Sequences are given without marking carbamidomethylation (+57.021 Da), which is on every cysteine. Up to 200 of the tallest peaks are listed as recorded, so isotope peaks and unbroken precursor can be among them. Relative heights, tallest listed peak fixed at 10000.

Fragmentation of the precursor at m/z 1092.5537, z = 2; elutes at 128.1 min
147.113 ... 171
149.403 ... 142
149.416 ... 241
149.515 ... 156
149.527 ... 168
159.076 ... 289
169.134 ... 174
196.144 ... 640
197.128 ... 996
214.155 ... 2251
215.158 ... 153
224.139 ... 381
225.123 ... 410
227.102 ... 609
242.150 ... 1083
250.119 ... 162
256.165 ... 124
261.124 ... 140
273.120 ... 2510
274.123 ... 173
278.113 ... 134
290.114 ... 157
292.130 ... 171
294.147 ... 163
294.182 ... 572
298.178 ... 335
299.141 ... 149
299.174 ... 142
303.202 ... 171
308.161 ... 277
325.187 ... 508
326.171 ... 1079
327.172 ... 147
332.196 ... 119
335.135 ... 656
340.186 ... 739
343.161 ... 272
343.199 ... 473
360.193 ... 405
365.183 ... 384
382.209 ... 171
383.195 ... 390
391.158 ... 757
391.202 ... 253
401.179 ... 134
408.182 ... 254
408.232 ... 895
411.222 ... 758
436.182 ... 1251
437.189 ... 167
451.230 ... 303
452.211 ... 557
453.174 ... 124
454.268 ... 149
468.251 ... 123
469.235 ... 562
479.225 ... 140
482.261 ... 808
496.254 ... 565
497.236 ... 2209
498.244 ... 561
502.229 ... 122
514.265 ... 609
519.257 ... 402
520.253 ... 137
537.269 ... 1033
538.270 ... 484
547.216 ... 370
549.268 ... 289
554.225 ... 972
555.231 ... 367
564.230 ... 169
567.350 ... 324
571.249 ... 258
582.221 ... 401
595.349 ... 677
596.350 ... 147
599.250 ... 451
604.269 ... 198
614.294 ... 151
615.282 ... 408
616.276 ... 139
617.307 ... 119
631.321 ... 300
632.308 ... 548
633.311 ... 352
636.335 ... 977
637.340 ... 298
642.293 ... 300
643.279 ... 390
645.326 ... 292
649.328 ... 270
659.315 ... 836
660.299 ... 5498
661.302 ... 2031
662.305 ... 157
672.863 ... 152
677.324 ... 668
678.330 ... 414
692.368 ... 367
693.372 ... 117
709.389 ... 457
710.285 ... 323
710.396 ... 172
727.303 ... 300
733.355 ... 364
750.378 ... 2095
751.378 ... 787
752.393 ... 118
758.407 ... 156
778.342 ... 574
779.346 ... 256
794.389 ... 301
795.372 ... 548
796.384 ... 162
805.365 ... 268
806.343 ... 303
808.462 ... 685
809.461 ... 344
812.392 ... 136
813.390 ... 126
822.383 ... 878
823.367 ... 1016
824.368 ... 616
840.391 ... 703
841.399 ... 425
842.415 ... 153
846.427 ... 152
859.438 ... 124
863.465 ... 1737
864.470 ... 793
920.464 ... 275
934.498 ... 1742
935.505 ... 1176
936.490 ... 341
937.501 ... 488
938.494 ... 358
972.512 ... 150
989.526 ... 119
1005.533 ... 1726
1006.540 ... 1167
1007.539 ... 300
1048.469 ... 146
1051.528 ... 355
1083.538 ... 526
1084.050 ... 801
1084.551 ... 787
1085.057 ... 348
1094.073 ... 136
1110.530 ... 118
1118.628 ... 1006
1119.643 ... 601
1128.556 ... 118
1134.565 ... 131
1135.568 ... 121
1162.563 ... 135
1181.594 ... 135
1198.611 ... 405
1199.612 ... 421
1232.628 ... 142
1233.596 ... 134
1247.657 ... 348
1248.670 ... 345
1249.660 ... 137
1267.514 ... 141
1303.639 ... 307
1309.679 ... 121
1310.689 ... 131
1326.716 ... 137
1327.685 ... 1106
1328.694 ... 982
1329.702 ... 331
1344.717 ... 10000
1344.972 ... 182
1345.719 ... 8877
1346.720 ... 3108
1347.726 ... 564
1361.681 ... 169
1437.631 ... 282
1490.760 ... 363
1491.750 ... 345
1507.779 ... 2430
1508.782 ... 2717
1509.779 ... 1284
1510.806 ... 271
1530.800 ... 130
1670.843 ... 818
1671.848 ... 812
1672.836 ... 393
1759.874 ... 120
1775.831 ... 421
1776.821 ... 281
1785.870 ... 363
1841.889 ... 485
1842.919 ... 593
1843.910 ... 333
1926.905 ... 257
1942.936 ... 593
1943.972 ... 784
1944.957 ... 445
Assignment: QITGNYYPELAALNVENFK (very strong)
Modifications: none; Monoisotopic mass: 2183.0899 Da; Backbone bonds with an ion: 16 of 18; Neutral mass: 2183.093 Da
Fragment assignments:
y1	147.113
internal TG	159.076
a2	214.155
a2 M+1	215.158
b2-H2O	224.139
b2-NH3	225.123
internal PE	227.102
b2	242.150
internal NY-CO	250.119
internal LAA	256.165
internal YP	261.124
internal TGN	273.120
internal TGN M+1	274.123
internal NY	278.113
y2	294.182
internal ALN	299.174
b3-H2O	325.187
b3-NH3	326.171
b3-NH3 M+1	327.172
internal GNY	335.135
internal PEL	340.186
internal NVE	343.161
b3	343.199
b4-H2O	382.209
b4-NH3	383.195
y3-NH3	391.202
y3	408.232
internal PELA	411.222
internal TGNY	436.182
internal TGNY M+1	437.189
internal PELAA	482.261
b5-H2O	496.254
b5-NH3	497.236
b5	514.265
y4-H2O	519.257
y4	537.269
y4 M+1	538.270
internal PELAAL	595.349
internal PELAAL M+1	596.350
y5	636.335
y5 M+1	637.340
a6	649.328
b6-H2O	659.315
b6-NH3	660.299
b6-NH3 M+1	661.302
b6-NH3 M+2	662.305
y12++	672.863
b6	677.324
b6 M+1	678.330
y6-NH3	733.355
y6	750.378
y6 M+1	751.378
a7	812.392
a7 M+1	813.390
b7-H2O	822.383
b7-NH3	823.367
b7-NH3 M+1	824.368
b7	840.391
b7 M+1	841.399
y7-NH3	846.427
y7	863.465
y7 M+1	864.470
y8	934.498
y8 M+1	935.505
y9	1005.533
y9 M+1	1006.540
y9 M+2	1007.539
b9-H2O	1048.469
p-H2O++	1083.538
p-NH3++	1084.050
p-NH3++ M+1	1084.551
p-NH3++ M+2	1085.057
y10	1118.628
b11-NH3	1233.596
y11	1247.657
y11 M+1	1248.670
b12-H2O	1303.639
y12-H2O	1326.716
y12-NH3	1327.685
y12-NH3 M+1	1328.694
y12-NH3 M+2	1329.702
y12	1344.717
y12 M+1	1345.719
y12 M+2	1346.720
y12 M+3	1347.726
y13-NH3	1490.760
y13	1507.779
y13 M+1	1508.782
y13 M+2	1509.779
y14	1670.843
y14 M+1	1671.848
b16-NH3	1759.874
y16	1841.889
y17	1942.936

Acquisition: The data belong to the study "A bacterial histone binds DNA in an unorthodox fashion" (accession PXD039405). The protease used was trypsin. Fragmentation = HCD.